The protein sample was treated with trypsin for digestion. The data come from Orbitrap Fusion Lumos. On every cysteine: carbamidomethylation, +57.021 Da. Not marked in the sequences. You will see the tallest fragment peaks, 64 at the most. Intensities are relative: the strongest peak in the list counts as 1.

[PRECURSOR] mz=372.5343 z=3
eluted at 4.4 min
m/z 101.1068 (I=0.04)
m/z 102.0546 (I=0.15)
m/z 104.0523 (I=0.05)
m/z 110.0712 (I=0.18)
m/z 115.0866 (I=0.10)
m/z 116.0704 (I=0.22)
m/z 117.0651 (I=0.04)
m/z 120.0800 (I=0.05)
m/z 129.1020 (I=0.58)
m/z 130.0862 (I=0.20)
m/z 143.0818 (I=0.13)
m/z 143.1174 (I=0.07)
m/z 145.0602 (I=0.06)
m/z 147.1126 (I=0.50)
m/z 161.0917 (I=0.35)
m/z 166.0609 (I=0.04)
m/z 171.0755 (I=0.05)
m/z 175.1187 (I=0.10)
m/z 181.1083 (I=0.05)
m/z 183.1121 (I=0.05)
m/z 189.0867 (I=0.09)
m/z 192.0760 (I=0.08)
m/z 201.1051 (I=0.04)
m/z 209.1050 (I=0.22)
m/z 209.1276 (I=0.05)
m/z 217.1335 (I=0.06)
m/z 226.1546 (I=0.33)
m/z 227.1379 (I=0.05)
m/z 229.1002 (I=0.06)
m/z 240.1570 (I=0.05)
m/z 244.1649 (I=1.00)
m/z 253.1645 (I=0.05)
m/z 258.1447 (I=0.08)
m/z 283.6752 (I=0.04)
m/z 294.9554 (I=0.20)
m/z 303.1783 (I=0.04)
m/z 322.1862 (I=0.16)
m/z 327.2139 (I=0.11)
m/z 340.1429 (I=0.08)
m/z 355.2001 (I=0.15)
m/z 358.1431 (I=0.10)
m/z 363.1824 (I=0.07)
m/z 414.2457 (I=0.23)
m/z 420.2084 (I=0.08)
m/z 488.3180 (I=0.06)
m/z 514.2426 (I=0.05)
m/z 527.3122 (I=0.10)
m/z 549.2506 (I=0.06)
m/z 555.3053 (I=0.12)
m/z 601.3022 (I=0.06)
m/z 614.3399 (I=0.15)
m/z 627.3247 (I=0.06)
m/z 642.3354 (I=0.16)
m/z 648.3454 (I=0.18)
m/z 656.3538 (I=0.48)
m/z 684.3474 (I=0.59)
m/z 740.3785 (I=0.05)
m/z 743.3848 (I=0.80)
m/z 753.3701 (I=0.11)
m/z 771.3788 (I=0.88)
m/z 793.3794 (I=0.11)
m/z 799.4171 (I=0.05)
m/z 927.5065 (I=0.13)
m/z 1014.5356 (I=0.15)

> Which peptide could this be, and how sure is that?
TSGLRPMEPK (secure)

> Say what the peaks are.
101.1068 (immonium K), 102.0546 (immonium E), 104.0523 (immonium M), 129.1020 (y1-H2O), 130.0862 (y1-NH3), 147.1126 (y1), 161.0917 (a2), 171.0755 (b2-H2O), 189.0867 (b2), 226.1546 (y2-H2O), 227.1379 (y2-NH3), 244.1649 (y2), 258.1447 (int(SGL)), 327.2139 (int(GLR)), 355.2001 (y3-H2O), 358.1431 (int(PME)), 414.2457 (int(SGLR)), 514.2426 (int(RPME)), 601.3022 (y5), 740.3785 (y6-NH3), 743.3848 (b7), 927.5065 (y8), 1014.5356 (y9)

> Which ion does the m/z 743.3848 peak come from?
The peak at m/z 743.3848 is assigned to b7, which represents the first 7 residues (TSGLRPM), charge 1+.